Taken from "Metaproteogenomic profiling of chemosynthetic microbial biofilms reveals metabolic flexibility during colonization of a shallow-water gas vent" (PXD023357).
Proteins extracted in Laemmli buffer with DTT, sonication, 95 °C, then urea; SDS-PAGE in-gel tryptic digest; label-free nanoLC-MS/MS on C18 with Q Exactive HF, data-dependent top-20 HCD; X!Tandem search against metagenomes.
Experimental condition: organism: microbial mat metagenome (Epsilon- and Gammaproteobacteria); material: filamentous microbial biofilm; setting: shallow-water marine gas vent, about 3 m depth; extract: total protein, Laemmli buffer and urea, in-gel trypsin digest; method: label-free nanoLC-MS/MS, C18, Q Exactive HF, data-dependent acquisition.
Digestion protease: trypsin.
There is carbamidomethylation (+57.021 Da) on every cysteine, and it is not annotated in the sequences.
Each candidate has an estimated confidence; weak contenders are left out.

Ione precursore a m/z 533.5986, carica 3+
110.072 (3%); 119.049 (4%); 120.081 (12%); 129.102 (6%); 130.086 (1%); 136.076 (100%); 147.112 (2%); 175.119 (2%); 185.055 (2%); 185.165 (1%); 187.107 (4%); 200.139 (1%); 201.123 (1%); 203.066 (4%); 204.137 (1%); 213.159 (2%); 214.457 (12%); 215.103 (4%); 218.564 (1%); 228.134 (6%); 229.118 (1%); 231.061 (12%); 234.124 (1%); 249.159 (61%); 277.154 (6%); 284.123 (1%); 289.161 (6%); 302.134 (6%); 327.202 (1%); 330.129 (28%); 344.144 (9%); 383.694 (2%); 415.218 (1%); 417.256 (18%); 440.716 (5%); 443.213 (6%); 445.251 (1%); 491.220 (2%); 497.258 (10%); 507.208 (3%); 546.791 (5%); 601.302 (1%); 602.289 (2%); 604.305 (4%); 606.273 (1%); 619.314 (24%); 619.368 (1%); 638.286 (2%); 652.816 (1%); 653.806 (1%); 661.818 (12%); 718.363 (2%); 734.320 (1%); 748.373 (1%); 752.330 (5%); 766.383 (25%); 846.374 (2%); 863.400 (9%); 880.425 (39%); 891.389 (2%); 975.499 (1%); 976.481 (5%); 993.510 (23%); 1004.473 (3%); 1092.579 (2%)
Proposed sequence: YIDDVLNFSDNRK
Certainty: near certain
Also possible: nothing close
Mods: none
Elemental formula: C70H107N19O24
Calculated mass: 1597.7736 Da
Mass error: +0.2 ppm
Intensity explained: 89%
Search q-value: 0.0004
Measured neutral mass: 1597.774 Da
Order not fixed by the main ion series: S9-D10, N11-R12
Identified fragments:
  136.076 immonium Y
  249.159 a2
  880.425 y7
  330.129 int DDV
  766.383 y6
  619.314 y5
  993.510 y8
  417.256 y3
  661.818 y11(2+)
  120.081 immonium F
  231.061 int DD
  497.258 y8(2+)
  344.144 int IDD
  863.400 y7-NH3
  277.154 b2
  129.102 y1-H2O
  228.134 int LN
  443.213 int IDDV
  976.481 y8-NH3
  440.716 y7(2+)
  546.791 y9(2+)
  203.066 int SD
  215.103 int DV
  187.107 int DV-CO
  604.305 y10(2+)
  507.208 b4
  718.363 y12(2+)
  383.694 y6(2+)
  147.112 y1
  213.159 int VL
  1092.579 y9
  185.055 int SD-H2O
  602.289 y5-NH3
  229.118 int ID
  185.165 int VL-CO
  601.302 y5-H2O
  748.373 y6-H2O
  606.273 b5
  201.123 int ID-CO
  130.086 y1-NH3
  652.816 y11-H2O(2+)
  975.499 y8-H2O
  200.139 int LN-CO
  327.202 int VLN